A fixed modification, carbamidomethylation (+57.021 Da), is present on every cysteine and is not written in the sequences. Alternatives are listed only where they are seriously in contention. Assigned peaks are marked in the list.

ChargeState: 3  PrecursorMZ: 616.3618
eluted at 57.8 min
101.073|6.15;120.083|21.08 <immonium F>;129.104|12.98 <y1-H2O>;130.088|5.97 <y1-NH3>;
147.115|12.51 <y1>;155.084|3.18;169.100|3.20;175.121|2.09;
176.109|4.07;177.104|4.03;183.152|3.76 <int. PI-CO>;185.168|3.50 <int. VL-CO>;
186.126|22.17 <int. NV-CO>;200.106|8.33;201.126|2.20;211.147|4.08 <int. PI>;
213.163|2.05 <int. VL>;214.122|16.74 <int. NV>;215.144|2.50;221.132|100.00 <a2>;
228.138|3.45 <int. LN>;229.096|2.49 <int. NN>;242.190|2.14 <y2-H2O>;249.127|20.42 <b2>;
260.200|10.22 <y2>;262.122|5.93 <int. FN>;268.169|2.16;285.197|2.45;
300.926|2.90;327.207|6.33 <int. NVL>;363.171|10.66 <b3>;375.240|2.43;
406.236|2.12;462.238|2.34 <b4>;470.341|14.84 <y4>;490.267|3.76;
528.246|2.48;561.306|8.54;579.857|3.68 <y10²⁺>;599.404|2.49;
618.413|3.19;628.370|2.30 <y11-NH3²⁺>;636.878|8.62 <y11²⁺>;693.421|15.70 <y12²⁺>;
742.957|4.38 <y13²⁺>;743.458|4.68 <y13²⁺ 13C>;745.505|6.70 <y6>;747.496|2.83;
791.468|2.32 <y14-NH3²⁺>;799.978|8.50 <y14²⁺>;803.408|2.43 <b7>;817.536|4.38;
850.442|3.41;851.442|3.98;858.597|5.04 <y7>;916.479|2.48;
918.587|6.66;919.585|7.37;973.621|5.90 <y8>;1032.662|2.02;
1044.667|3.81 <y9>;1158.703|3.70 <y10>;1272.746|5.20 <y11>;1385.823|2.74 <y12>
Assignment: TFNVLNNADIKFPIIK (confident, 99%)
Chemical formula: C87H139N21O23; Error: +15.3 ppm; Taxon: Carnobacterium divergens; Measured neutral mass: 1846.064 Da; Order taken from the database: T1-F2, K11-F12, P13-I14

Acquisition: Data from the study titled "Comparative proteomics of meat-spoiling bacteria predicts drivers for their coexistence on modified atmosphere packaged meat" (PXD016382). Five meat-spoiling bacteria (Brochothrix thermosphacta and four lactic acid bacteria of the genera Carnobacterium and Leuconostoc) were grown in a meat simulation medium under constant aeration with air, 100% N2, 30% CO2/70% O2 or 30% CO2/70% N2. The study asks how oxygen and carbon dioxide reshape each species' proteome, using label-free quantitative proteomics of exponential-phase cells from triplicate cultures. Conditions of this sample: material: bacterial cells; medium: meat simulation medium; time: exponential growth phase. Protein cleavage by trypsin. Recorded with HCD fragmentation (instrument: Q Exactive HF-X).